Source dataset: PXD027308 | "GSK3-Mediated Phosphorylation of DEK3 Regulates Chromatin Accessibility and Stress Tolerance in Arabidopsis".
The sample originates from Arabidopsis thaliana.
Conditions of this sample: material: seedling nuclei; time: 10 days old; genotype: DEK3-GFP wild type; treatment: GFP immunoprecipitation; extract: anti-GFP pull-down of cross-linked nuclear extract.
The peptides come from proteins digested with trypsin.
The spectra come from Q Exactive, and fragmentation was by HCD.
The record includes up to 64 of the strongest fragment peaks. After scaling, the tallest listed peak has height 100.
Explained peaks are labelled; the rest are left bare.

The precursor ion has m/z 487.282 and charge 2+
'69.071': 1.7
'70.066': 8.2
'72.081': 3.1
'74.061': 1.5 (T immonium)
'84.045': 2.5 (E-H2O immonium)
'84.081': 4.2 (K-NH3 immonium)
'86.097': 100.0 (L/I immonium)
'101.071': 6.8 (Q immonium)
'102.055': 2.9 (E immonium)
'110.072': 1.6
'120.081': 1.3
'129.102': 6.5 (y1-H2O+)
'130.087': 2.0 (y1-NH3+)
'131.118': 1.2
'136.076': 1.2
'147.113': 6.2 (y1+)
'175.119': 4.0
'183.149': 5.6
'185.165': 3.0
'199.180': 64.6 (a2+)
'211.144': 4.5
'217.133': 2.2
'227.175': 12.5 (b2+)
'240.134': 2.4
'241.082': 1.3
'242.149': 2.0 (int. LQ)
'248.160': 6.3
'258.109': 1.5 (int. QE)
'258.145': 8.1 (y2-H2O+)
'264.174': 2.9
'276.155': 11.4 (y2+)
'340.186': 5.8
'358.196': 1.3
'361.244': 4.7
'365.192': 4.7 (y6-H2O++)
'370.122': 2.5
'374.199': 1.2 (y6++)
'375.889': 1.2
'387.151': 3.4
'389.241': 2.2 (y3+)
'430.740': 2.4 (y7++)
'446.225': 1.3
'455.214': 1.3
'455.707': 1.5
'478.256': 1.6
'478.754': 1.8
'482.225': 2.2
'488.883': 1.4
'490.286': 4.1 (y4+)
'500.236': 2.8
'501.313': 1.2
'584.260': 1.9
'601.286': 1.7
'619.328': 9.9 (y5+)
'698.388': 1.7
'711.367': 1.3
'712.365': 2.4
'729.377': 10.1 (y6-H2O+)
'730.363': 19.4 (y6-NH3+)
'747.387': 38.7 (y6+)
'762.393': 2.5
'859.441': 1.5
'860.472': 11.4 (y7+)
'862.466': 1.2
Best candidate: LLQETIEK
Match confidence: 99%
Modified residues: none; Elemental formula: C43H76N10O15; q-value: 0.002; Neutral mass: 972.549 Da